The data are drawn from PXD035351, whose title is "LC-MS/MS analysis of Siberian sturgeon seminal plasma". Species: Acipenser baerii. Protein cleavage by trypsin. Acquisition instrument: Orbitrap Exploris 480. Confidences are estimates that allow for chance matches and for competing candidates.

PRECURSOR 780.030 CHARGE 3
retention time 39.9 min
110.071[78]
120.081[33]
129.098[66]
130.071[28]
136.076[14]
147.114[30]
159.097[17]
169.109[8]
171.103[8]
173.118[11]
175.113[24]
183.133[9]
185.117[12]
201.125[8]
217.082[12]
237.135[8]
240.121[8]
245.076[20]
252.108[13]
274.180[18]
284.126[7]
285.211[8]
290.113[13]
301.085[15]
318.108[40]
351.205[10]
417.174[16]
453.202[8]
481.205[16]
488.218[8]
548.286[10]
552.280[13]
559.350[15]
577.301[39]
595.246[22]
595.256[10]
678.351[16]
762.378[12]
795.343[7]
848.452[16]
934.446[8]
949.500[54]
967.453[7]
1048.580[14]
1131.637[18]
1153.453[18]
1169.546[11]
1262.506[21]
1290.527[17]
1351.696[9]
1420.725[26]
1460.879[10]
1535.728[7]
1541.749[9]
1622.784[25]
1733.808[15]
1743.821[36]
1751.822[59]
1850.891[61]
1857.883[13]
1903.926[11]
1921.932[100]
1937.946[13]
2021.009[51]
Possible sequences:
#1 DW(ox)VAVESDSSDALKRDELMR	toss-up, 40%
#2 something unlisted	toss-up, 60%
Peak identities: [(548.286, "y4"), (1131.637, "y9"), (1420.725, "y12"), (1622.784, "y14"), (1751.822, "y15"), (1850.891, "y16"), (1921.932, "y17"), (2021.009, "y18"), (318.108, "b2"), (417.174, "b3"), (488.218, "b4"), (1733.808, "y15-18"), (1903.926, "y17-18"), (290.113, "a2")]